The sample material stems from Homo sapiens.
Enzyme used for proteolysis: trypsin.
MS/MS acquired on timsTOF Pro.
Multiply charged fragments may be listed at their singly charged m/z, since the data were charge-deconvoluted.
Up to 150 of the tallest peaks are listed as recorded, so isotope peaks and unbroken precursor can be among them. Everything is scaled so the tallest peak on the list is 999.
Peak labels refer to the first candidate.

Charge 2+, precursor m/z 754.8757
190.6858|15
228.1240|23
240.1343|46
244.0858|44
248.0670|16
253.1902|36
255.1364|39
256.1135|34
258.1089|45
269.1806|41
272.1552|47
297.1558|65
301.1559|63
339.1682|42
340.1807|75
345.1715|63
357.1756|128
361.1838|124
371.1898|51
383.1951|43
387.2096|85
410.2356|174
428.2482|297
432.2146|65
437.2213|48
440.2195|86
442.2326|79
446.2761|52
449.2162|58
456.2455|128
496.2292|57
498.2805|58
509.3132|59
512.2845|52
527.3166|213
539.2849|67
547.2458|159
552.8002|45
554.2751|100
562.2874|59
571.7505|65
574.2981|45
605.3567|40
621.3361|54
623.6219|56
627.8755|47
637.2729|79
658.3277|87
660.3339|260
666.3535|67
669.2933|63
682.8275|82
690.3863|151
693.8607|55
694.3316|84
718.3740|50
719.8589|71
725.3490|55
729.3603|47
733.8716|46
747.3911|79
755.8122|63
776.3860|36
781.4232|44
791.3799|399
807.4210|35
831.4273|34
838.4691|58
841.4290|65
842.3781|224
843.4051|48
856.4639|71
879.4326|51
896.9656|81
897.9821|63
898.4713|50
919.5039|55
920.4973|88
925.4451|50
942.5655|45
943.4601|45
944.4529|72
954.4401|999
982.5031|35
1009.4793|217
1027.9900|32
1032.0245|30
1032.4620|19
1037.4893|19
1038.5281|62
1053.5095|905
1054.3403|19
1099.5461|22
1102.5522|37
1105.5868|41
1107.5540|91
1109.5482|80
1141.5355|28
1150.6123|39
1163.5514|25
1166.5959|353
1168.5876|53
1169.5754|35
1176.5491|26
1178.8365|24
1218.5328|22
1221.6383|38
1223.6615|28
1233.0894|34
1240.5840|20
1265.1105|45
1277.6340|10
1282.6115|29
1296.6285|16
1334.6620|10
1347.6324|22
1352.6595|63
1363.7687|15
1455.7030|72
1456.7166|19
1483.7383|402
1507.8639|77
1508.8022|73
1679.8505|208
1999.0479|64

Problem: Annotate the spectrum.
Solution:
ion	m/z
y3+	361.1838
y4+	432.2146
y5+	547.2458
y6+	660.3339
y7+	791.3799
y8+	954.4401
y9+	1053.5095
y10+	1166.5959
y12+	1352.6595
b5+	456.2455
b7+	718.3740
y12-H2O+	1334.6620
a7+	690.3863
int DAA	258.1089

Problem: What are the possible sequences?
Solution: GVN[+0.9840]AIVYMIDAADR [0.98]

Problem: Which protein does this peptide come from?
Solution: ADP-ribosylation factor-like protein 8B (ARL8B, Q9NVJ2), residues 88 to 101.

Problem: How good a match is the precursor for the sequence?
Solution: From the calculated m/z, 754.8743, an error of +1.8 ppm follows.

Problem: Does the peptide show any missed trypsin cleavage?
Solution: Missed sites: 0.

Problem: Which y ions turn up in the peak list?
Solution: y3, y4, y5, y6, y7, y8, y9, y10 and y12.